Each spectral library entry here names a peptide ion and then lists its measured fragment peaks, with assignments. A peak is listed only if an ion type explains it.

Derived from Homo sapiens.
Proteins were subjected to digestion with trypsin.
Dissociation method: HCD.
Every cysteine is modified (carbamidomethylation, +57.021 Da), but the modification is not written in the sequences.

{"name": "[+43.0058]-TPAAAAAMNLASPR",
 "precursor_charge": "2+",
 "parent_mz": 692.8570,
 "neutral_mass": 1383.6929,
 "peaks": [[1143.594, 0.21, "y12"], [1072.558, 0.46, "y11"], [1001.524, 0.94, "y10"], [955.464, 0.10, "b10"], [930.482, 0.86, "y9"], [859.447, 0.84, "y8"], [788.412, 0.50, "y7"], [657.365, 0.36, "y6"], [597.300, 0.24, "b7"], [579.289, 0.07, "b7-H2O"], [526.264, 0.11, "b6"], [455.224, 0.11, "b5"], [453.245, 0.30, "internal PAAAAA"], [430.242, 0.13, "y4"], [384.188, 0.23, "b4"], [382.208, 0.39, "internal PAAAA"], [359.204, 1.00, "y3"], [313.151, 0.33, "b3"], [311.172, 0.63, "internal PAAA"], [272.174, 0.40, "y2"], [242.114, 0.12, "b2"], [240.134, 0.63, "internal PAA"], [224.103, 0.11, "b2-H2O"], [214.119, 0.20, "a2"], [175.120, 0.40, "y1"], [169.097, 0.64, "internal PA"], [141.103, 0.33, "internal PA-CO"]]}
Reliability: almost certain, 99%

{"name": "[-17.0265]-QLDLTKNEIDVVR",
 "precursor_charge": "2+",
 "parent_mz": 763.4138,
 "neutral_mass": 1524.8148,
 "peaks": [[1153.589, 0.11, "b10"], [1135.554, 0.11, "b10-H2O"], [1073.619, 0.31, "y9"], [972.551, 0.40, "y8"], [844.465, 1.00, "y7"], [754.905, 0.40, "precursor-NH3++"], [754.403, 0.13, "precursor-H2O++"], [730.405, 0.39, "y6"], [601.366, 0.11, "y5"], [593.850, 0.11, "y10++"], [554.283, 0.38, "b5"], [488.284, 0.21, "y4"], [373.258, 0.58, "y3"], [340.155, 0.13, "b3"], [274.191, 0.08, "y2"], [197.129, 0.08, "a2"], [175.120, 0.58, "y1"]]}
Reliability: highly likely, 90%

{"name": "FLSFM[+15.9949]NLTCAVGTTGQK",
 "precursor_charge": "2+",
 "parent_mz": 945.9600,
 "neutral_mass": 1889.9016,
 "peaks": [[1249.612, 0.05, "y12"], [1135.564, 0.13, "y11"], [1022.487, 0.35, "y10"], [921.443, 0.22, "y9"], [761.412, 0.23, "y8"], [690.375, 0.16, "y7"], [591.311, 0.59, "y6"], [573.293, 0.05, "y6-H2O"], [534.290, 0.07, "y5"], [433.241, 0.21, "y4"], [375.170, 0.05, "internal M[+15.9949]NL"], [348.192, 0.10, "b3"], [332.192, 0.16, "y3"], [330.181, 0.26, "b3-H2O"], [262.085, 0.14, "internal M[+15.9949]N"], [261.159, 0.21, "b2"], [258.145, 0.15, "y2-NH3"], [257.160, 0.06, "y2-H2O"], [233.165, 0.32, "a2"], [228.134, 0.05, "internal NL"], [201.123, 0.20, "internal LS"], [183.112, 0.05, "internal LS-H2O"], [159.076, 0.07, "internal GT"], [147.112, 0.21, "y1"], [130.086, 0.05, "y1-NH3"], [129.102, 0.49, "y1-H2O"], [120.081, 1.00, "Imm-F"], [101.071, 0.07, "Imm-Q"]]}
Reliability: almost certain, 99%